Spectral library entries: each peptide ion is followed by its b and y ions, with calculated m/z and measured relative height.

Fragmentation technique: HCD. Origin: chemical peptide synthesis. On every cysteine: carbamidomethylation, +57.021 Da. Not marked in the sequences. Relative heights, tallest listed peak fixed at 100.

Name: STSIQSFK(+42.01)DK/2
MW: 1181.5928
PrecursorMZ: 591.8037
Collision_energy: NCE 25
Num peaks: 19
147.113 6 y1
189.087 26 b2
262.140 10 y2
276.119 12 b3
389.203 14 b4
397.706 8 y6^2
432.245 9 y3
454.248 9 y7^2
497.764 19 y8^2
517.262 7 b5
548.288 7 y9^2
579.314 14 y4
604.294 2 b6
666.346 63 y5
751.362 1 b7
794.404 100 y6
907.488 23 y7
921.468 2 b8
994.520 60 y8

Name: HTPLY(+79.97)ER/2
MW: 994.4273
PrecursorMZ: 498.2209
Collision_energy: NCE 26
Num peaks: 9
175.119 3 y1
239.114 64 b2
379.168 3 y5^2
429.691 5 y6^2
547.191 1 y3
660.275 2 y4
757.328 100 y5
821.323 1 b6
858.376 12 y6

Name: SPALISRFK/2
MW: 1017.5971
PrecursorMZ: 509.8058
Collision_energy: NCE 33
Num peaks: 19
147.113 7 y1
185.092 41 b2
256.129 68 b3
294.181 5 y2
325.703 2 y5^2
363.219 2 b7^2
369.213 21 b4
382.245 4 y6^2
417.763 9 y7^2
450.282 5 y3
466.290 48 y8^2
482.297 4 b5
537.314 53 y4
650.398 100 y5
725.430 4 b7
763.482 73 y6
834.520 81 y7
872.499 2 b8
931.572 3 y8